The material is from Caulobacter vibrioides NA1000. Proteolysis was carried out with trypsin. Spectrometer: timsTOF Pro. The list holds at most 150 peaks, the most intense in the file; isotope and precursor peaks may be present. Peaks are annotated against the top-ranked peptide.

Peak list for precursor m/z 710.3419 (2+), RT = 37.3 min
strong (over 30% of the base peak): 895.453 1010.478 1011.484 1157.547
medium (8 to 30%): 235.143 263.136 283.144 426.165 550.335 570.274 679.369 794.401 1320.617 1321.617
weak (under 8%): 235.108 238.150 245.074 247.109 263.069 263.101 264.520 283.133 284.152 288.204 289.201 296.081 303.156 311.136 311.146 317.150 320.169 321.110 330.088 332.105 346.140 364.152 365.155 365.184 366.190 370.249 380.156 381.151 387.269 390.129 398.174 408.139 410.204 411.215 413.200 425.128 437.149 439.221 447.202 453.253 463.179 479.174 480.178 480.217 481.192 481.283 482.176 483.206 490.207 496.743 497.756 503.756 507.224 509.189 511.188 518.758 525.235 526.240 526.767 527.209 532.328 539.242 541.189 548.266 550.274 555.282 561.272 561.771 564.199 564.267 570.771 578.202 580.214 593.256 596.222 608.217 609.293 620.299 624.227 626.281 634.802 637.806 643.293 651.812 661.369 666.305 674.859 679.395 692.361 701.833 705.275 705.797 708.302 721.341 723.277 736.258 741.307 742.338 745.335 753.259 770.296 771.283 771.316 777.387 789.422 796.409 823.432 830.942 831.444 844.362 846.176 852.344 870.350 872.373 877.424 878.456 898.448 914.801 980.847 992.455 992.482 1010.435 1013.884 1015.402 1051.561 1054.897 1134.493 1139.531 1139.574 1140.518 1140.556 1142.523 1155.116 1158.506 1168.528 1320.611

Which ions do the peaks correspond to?
y(2) +IR (288.204), y(3) +V (387.269), y(4) +Y (550.335), y(5) +E (679.369), y(6) +D (794.401), y(7) +T (895.453), y(8) +D (1010.478), y(9) +F (1157.547), y(10) +Y (1320.611), b(2) +VY (263.136), b(3) +F (410.204), b(4) +D (525.235), b(5) +T (626.281), b(6) +D (741.307), b(7) +E (870.350), y(3)-NH3 (370.249), y(5)-H2O (661.369), y(7)-H2O²⁺ (439.221), y(8)-H2O (992.455), y(8)-H2O²⁺ (496.743), y(9)-H2O (1139.531), y(9)-NH3 (1140.518), y(9)-H2O²⁺ (570.274), b(4)-H2O (507.224), b(7)-H2O (852.344), b(8)-H2O (1015.402), a(2) (235.143), parent-NH3²⁺ (701.833), int. FD-CO (235.108), int. DE (245.074), int. FD (263.101), int. YF-CO (283.144), int. YF (311.136), int. FDT-H2O (346.140), int. FDT (364.152), int. DEY-H2O (390.129), int. DEY (408.139), int. YFD (426.165), int. FDTD (479.174), int. TDEY (509.189), y(9)-H2O²⁺ isotope (570.771)

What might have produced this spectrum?
VYFDTDEYVIR
Match probability: 0.99
Not ruled out: none

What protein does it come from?
Peptidoglycan-associated lipoprotein (pal, A0A0H3CC28), residues 81 to 91.